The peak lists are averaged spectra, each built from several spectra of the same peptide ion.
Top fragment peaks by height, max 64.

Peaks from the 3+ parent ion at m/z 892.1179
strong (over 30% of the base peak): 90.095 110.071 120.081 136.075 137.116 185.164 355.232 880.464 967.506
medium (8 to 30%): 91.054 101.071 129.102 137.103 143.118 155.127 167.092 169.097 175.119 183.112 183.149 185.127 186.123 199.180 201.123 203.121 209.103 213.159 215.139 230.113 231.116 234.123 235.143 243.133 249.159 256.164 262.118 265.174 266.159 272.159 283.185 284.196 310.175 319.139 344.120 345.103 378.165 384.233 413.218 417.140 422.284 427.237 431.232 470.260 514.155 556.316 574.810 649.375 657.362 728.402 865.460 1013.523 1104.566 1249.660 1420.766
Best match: VINDNFGIIEGLM(ox)T(ac)TVHATTATQK(ac), probability 0.55
Matched peaks: a2 at 185.16, imm(H) at 110.07, imm(F) at 120.08, b2 at 213.16, imm(K(ac)) at 143.12, imm(Q) at 101.07, b3-NH3 at 310.18

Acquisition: Biological source: Escherichia coli. Fragmentation technique: HCD.